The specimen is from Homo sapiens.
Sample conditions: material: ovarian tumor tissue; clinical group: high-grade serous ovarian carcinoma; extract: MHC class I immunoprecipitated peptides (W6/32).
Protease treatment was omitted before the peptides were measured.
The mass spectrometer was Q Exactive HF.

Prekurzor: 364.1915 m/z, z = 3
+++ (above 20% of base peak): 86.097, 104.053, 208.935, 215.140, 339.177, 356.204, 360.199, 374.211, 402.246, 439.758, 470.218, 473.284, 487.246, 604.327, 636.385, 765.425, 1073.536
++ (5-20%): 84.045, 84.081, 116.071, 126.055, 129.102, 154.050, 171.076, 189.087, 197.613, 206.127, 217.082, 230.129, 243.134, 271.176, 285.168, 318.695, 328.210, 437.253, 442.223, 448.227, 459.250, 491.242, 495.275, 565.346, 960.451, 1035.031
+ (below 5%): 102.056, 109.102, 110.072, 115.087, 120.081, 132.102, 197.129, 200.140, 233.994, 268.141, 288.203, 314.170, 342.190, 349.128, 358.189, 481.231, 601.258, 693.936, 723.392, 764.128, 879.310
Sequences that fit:
#1 QRAMMANRL, probability 99%
Elemental formula: C43H79N17O12S2
Calculated mass: 1089.5536 Da
Precursor error: -0.8 ppm
Matched intensity: 54%
From protein: Fatty acid synthase (FASN, P49327)
Precursor neutral mass: 1089.553 Da
Residues whose order the peaks leave open: Q1-R2
Fragment annotation: 132.102 = y1, 288.203 = y2, 402.246 = y3, 473.284 = y4, 604.327 = y5, 285.168 = b2, 356.204 = b3, 487.246 = b4, 271.176 = y2-NH3, 268.141 = b2-NH3, 339.177 = b3-NH3, 470.218 = b4-NH3, 601.258 = b5-NH3, 328.210 = a3, 459.250 = a4, 358.189 = p-H2O+++, 342.190 = internal ANR, 84.045 = immonium Q-NH3, 86.097 = immonium L/I, 104.053 = immonium M